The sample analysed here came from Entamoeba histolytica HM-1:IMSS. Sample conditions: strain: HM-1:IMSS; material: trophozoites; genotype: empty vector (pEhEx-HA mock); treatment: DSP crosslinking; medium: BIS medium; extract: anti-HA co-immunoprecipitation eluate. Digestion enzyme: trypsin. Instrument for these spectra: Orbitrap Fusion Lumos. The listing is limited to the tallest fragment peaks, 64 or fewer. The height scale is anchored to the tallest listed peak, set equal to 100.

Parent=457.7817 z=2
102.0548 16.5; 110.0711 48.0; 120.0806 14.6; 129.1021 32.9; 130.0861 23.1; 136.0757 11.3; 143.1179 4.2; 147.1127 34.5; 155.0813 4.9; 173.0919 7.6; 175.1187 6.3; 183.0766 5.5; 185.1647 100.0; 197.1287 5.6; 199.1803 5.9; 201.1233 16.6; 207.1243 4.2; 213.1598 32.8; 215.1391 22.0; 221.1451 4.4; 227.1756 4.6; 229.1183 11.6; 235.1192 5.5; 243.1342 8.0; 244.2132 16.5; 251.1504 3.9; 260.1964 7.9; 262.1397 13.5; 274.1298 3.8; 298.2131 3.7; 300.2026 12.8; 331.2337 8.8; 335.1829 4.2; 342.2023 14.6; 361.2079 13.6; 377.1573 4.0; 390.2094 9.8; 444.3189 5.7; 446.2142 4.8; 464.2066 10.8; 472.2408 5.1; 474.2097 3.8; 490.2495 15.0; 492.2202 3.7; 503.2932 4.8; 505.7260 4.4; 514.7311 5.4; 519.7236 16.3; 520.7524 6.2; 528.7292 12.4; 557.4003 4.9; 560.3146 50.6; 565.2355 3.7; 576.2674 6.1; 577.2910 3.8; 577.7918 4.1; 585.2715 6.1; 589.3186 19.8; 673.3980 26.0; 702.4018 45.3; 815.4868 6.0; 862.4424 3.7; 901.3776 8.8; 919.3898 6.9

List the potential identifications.
1) VIIVEVDK: 0.99

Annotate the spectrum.
y1 (147.11), y2 (262.14), y3 (361.21), y4 (490.25), y5 (589.32), y6 (702.40), y7 (815.49), b2 (213.16), y1-H2O (129.10), y1-NH3 (130.09), y4-H2O (472.24), a2 (185.16), int IVE (342.20), imm E (102.05)
Likely interfering peptide: ELIGINTR, 2+, precursor 458.27. Ions: y1 (175.12), b2 (243.13), y3 (390.21), y4 (503.29), y5 (560.31), y6 (673.40)